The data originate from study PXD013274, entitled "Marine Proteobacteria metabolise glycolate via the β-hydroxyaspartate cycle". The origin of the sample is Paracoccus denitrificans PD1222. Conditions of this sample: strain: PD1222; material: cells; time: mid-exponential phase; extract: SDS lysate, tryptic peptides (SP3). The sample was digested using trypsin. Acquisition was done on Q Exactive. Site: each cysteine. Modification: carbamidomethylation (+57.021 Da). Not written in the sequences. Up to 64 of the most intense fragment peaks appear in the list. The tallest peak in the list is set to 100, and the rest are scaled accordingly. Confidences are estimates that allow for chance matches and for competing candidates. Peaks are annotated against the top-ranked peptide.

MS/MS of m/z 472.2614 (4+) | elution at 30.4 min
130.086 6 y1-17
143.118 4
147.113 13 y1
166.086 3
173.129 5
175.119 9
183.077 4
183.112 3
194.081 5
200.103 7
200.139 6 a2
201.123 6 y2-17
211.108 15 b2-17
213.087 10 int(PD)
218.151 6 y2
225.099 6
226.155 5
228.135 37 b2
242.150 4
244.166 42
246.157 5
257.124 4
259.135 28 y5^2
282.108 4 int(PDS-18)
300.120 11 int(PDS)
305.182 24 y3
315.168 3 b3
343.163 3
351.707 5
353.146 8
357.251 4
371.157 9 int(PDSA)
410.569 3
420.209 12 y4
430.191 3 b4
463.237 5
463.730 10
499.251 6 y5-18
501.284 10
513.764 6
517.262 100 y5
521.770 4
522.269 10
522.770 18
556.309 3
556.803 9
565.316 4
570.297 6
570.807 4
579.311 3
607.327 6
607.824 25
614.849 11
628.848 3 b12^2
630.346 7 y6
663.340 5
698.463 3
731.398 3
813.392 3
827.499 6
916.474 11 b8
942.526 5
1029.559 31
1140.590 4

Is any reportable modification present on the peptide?
No modifications to list.

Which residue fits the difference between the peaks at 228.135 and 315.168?
Gap of 87.033 observed, consistent with residue mass 87.032 for serine (S).

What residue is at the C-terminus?
Lysine (K)

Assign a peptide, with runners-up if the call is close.
VQSDEKTKGGLIIPDSAK
Est. probability: 0.99
Next best: none

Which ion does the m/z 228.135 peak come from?
The peak at m/z 228.135 comes from b2, that is, the first 2 residues (VQ), charge 1+.

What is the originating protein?
Co-chaperonin GroES (groES, Q9Z463), residues 15 to 32.

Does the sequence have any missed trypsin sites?
2, namely after K6 and K8.

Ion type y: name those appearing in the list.
y1, y2, y3, y4, y5 and y6.